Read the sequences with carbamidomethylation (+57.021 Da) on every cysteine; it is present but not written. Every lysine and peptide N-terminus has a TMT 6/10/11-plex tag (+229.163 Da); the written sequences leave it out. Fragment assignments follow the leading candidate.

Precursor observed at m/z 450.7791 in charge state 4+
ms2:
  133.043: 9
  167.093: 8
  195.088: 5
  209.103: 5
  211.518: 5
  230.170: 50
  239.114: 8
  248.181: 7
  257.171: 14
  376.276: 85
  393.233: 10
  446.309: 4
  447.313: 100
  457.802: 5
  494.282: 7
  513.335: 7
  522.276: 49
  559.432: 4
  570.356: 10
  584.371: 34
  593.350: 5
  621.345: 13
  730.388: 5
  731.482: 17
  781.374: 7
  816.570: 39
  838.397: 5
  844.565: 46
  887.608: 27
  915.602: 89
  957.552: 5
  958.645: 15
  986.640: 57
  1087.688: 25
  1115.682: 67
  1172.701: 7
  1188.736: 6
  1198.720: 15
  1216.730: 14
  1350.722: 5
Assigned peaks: 376.276 (y1 +K); 447.313 (y2 +A); 584.371 (y3 +H); 731.482 (b3 +KSG); 844.565 (b4 +L); 915.602 (b5 +A); 986.640 (b6 +A); 1115.682 (b7 +E); 1216.730 (b8 +T); 1198.720 (b8-18); 559.432 (a1); 816.570 (a4); 887.608 (a5); 958.645 (a6); 1087.688 (a7); 1188.736 (a8); 209.103 (internal HA); 239.114 (internal TH); 230.170 (cleaved tag)
Call: KSGLAAETHAK (firm)
Bond coverage: 8 of 10
Neutral mass: 1799.087 Da
Order not shown by the fragments: K1-G3

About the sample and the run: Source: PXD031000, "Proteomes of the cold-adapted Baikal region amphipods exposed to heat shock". Experimental condition: organism: Eulimnogammarus cyaneus; material: whole body; mixed conditions: heat shock (24.6 °C, 24 h), control 6 °C before and after exposition, pooled reference. Protein digestion was performed with trypsin. Mass spectrometer: Q Exactive. These are deconvoluted peaks, so an ion of higher charge, the precursor included, can appear at its 1+ m/z.